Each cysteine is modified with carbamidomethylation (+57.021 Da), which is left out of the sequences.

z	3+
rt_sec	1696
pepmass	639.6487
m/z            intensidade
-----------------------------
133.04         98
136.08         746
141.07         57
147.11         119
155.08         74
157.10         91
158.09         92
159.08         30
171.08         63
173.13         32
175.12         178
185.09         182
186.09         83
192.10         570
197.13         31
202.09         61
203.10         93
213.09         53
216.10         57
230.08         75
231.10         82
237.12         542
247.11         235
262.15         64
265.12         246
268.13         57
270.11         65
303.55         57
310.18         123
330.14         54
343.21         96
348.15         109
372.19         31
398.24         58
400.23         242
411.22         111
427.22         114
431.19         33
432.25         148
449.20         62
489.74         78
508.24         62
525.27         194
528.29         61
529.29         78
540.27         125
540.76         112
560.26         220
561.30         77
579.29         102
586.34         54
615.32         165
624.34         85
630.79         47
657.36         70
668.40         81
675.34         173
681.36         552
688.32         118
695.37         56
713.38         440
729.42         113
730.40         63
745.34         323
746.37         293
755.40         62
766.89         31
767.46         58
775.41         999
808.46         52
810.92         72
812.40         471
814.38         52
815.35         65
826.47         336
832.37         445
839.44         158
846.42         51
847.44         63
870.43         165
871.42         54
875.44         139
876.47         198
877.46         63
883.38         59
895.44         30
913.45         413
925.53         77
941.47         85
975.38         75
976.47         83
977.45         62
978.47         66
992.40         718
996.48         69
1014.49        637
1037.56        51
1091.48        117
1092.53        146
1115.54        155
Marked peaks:
m/z 175.12: y1
m/z 343.21: y3
m/z 400.23: y4
m/z 560.26: y5
m/z 688.32: y6
m/z 745.34: y7
m/z 832.37: y8
m/z 992.40: y9
m/z 1091.48: y10
m/z 159.08: b2
m/z 713.38: b7
m/z 826.47: b8
m/z 925.53: b9
m/z 158.09: y1-NH3
m/z 815.35: y8-NH3
m/z 975.38: y9-NH3
m/z 871.42: y16-NH3++
m/z 141.07: b2-H2O
m/z 695.37: b7-H2O
m/z 808.46: b8-H2O
m/z 427.22: int. PVTE
m/z 133.04: imm. C(cam)
Candidates: {"SAKPVTELVCSGQCGPAR": "99%"}
Mods: only the fixed ones | Formula: C78H133N25O27S2 | Theoretical neutral mass: 1915.9244 Da | Precursor error: -0.1 ppm | Explained intensity: 26% | Bonds covered: 11 of 17 | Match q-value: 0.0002 | Source protein: Sclerostin (SOST, Q9BQB4) | Position in protein: 96-113 | Taxon: Homo sapiens | Observed mass: 1915.924 Da | Order taken from the database: S1-A2, K3-E7, P16-A17

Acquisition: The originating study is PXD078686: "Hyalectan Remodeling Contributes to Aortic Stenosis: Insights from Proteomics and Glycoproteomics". The sample analysed here came from Homo sapiens. Human aortic valve leaflets from heart transplant donors (controls) and from patients with calcific aortic valve disease, the latter split into noncalcified and calcified regions, were profiled by extracellular matrix proteomics to study hyalectan remodelling. This dataset holds the guanidine hydrochloride (core matrisome) extracts. Experimental condition: material: aortic valve leaflet; extract: 4 M guanidine hydrochloride extract (core matrisome), deglycosylated. The peptides result from digestion with trypsin. Mass spectrometer: Q Exactive HF. Fragmentation method: HCD.